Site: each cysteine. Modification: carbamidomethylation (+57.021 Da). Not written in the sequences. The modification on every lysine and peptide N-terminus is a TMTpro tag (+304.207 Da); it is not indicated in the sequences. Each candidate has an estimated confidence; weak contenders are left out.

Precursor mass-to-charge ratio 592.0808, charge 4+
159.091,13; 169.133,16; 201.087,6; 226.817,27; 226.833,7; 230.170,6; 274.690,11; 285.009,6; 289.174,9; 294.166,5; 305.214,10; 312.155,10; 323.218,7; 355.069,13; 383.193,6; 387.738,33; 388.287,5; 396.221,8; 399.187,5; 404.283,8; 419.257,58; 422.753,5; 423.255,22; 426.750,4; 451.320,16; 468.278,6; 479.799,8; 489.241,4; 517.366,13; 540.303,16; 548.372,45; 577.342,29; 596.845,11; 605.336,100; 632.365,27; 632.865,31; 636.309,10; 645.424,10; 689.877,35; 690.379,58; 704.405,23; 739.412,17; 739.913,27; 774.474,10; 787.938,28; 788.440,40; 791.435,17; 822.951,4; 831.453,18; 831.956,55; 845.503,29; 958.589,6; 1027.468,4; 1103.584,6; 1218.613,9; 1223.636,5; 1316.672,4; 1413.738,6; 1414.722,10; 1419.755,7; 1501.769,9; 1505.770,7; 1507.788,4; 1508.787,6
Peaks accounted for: y1 451.320; y6²⁺ 540.303; y7²⁺ 596.845; y8²⁺ 632.365; y9²⁺ 689.877; y10²⁺ 739.412; y11²⁺ 787.938; y12²⁺ 831.453; b1 419.257; b2 605.336; b3 704.405; b4 791.435; a2 577.342; int. PVD 312.155; int. PVDA 383.193; int. SPVD 399.187; immonium W 159.091; intact tag 305.214; y8²⁺ M+1 632.865; y9²⁺ M+1 690.379; y10²⁺ M+1 739.913; y11²⁺ M+1 788.440
Best hit: NWVSPVDAIVERDEK, 0.99
Precursor error: +0.3 ppm; Matched intensity: 55%; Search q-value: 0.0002; Precursor neutral mass: 2364.294 Da; Order taken from the database: V10-E14

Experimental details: The protease here was trypsin. Mass spectrometer: Orbitrap Fusion Lumos.